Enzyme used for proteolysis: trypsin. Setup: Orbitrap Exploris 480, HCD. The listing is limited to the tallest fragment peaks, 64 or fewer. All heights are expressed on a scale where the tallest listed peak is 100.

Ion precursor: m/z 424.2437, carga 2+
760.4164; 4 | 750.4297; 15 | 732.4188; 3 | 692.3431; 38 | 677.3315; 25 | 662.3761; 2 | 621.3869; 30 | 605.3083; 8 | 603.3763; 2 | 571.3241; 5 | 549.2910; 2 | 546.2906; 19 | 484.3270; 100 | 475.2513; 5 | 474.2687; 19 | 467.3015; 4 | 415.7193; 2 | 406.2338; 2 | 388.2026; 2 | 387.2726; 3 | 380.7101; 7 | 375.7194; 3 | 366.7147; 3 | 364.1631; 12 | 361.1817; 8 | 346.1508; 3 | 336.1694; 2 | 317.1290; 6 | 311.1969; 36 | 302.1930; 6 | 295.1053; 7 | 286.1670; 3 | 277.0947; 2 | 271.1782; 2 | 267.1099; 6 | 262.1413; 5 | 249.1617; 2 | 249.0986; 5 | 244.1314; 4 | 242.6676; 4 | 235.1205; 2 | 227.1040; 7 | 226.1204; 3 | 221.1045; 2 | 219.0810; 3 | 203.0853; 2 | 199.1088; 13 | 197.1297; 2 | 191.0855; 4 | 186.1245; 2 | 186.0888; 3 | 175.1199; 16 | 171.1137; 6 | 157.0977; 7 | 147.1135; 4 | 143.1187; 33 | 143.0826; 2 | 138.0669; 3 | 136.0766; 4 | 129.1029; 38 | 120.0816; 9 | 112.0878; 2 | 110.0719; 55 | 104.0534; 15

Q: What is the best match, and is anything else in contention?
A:
- PEHPVLR, 98%

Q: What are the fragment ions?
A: 110.0719 -> immonium H | 112.0878 -> immonium R-NH3 | 175.1199 -> y1 | 197.1297 -> internal-PV | 199.1088 -> a2 | 227.1040 -> b2 | 235.1205 -> internal-HP | 242.6676 -> y4^2 | 249.0986 -> internal-EH-H2O | 267.1099 -> internal-EH | 271.1782 -> y2-NH3 | 311.1969 -> y5^2 | 336.1694 -> a3 | 346.1508 -> b3-H2O | 364.1631 -> b3 | 366.7147 -> y6-H2O^2 | 375.7194 -> y6^2 | 387.2726 -> y3 | 467.3015 -> y4-NH3 | 484.3270 -> y4 | 621.3869 -> y5 | 732.4188 -> y6-H2O | 750.4297 -> y6

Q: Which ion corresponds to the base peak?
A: That peak, m/z 484.3270, is y4: the last 4 residues (PVLR), charge 1+.